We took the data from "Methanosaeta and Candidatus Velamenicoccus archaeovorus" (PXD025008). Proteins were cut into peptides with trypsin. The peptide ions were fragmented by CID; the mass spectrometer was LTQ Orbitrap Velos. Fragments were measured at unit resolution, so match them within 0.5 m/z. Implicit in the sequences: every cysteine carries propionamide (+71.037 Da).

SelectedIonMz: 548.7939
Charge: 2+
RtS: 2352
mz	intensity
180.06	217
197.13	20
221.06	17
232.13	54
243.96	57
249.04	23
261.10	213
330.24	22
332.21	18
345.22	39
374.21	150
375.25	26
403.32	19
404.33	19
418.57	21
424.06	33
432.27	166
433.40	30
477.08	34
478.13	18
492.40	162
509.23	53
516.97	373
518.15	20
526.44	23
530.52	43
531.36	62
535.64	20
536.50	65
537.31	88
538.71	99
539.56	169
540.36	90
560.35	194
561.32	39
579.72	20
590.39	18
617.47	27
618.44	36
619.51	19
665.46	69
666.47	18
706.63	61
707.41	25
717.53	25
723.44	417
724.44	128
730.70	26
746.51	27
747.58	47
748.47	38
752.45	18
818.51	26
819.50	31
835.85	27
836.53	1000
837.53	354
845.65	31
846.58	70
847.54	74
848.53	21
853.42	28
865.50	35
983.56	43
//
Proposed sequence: IM(ox)LYQSLGR
Estimated probability: 99%
Formula: C48H81N13O14S; Theoretical neutral mass: 1095.5747 Da
What each peak is:
836.53 y7+
723.44 y6+
837.53 y7+ isotope
261.10 b2+
560.35 y5+
432.27 y4+
492.40 y8++
374.21 b3+
724.44 y6+ isotope
537.31 b4+
847.54 b7-H2O+
665.46 b5+
232.13 y2+
983.56 y8+
345.22 y3+
561.32 y5+ isotope
865.50 b7+
819.50 y7-NH3+
433.40 y4+ isotope
375.25 b3+ isotope
818.51 y7-H2O+
666.47 b5+ isotope
752.45 b6+